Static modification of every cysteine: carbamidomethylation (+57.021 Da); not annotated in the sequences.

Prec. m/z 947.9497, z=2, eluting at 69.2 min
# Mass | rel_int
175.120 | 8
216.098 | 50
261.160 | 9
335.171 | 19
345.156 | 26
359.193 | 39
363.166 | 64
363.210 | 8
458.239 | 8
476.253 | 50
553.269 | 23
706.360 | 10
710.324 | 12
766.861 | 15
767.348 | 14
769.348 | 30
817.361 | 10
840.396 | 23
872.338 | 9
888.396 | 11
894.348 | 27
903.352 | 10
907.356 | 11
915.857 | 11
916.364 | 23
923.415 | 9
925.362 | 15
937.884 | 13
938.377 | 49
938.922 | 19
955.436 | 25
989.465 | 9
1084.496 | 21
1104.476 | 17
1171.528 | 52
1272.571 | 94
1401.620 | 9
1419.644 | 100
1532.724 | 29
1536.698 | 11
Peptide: NTFLFTSESVSEGHPDK, 99%
Modified residues: none; Molecular formula: C83H123N21O30; Species: Pristionchus pacificus
Labelled peaks: 359.19 y3; 553.27 y5; 769.35 y7; 955.44 y9; 1084.50 y10; 1171.53 y11; 1272.57 y12; 1419.64 y13; 710.32 y13^2; 1532.72 y14; 766.86 y14^2; 840.40 y15^2; 216.10 b2; 363.17 b3; 476.25 b4; 1536.70 b14; 1401.62 y13-18; 345.16 b3-18; 458.24 b4-18; 706.36 b6-18; 923.42 b8-17; 335.17 a3; 261.16 internal-FL

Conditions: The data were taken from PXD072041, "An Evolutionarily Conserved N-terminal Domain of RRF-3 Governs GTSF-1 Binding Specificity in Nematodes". The study's record names Caenorhabditis briggsae and Pristionchus pacificus. The sample: material: whole animals (gravid adults); genotype: wild type; treatment: IgG control (rabbit IgG); time: adult; extract: immunoprecipitation. Digested with trypsin. Acquisition details: instrument Q Exactive Plus, fragmentation HCD.